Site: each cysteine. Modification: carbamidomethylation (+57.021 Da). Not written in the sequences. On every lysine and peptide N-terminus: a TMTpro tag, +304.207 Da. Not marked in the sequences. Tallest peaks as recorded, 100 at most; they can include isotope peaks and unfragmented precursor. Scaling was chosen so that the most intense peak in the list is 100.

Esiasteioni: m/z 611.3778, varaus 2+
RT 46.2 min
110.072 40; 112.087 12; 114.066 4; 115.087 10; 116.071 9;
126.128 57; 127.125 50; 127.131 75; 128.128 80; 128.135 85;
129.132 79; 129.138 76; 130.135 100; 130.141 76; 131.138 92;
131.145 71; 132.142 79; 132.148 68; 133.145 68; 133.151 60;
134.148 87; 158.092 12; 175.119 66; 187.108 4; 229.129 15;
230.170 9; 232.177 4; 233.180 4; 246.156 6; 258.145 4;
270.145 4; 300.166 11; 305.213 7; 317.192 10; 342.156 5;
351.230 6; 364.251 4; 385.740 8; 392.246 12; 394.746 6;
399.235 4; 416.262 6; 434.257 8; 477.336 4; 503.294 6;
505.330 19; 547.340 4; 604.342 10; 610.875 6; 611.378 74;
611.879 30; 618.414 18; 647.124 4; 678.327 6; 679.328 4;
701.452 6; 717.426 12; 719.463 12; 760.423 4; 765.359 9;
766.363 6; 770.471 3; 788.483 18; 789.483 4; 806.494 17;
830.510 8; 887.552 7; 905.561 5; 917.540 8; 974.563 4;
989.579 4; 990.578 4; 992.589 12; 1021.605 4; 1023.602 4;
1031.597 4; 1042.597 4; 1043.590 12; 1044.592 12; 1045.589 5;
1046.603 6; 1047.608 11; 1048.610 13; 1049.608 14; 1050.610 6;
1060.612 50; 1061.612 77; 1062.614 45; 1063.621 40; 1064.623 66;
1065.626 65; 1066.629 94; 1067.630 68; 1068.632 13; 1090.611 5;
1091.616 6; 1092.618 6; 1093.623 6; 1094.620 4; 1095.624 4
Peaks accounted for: 175.119 = y1 +R, 246.156 = y2 +A, 317.192 = y3 +A, 416.262 = y4 +V, 503.294 = y5 +S, 604.342 = y6 +T, 717.426 = y7 +L, 830.510 = y8 +L, 392.246 = b1 +S, 505.330 = b2 +L, 618.414 = b3 +L, 719.463 = b4 +T, 806.494 = b5 +S, 905.561 = b6 +V, 158.092 = y1-NH3, 229.129 = y2-NH3, 300.166 = y3-NH3, 399.235 = y4-NH3, 701.452 = b4-H2O, 788.483 = b5-H2O, 887.552 = b6-H2O, 364.251 = a1, 477.336 = a2, 611.378 = p²⁺, 258.145 = int(SVA), 112.087 = R-NH3 immonium, 305.213 = intact tag, 126.128 = reporter, 127.125 = reporter, 127.131 = reporter, 128.128 = reporter, 128.135 = reporter, 129.132 = reporter, 129.138 = reporter, 130.135 = reporter, 130.141 = reporter, 131.138 = reporter, 131.145 = reporter, 132.142 = reporter, 132.148 = reporter, 133.145 = reporter, 133.151 = reporter, 134.148 = reporter, 611.879 = p²⁺+i, 789.483 = b5-H2O+i
Rank 1: SLLTSVAAR - firm
Mods: only the fixed ones | Share of listed intensity explained: 66% | Bonds covered: 8 of 8 | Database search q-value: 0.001 | Organism: Homo sapiens | Order taken from the database: none

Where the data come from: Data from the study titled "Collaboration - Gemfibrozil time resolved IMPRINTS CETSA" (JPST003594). The sample was sourced from Homo sapiens. Experimental condition: strain: PC3; fraction: 17. Protease used: trypsin. The measurements used Q Exactive as the mass spectrometer and HCD for fragmentation.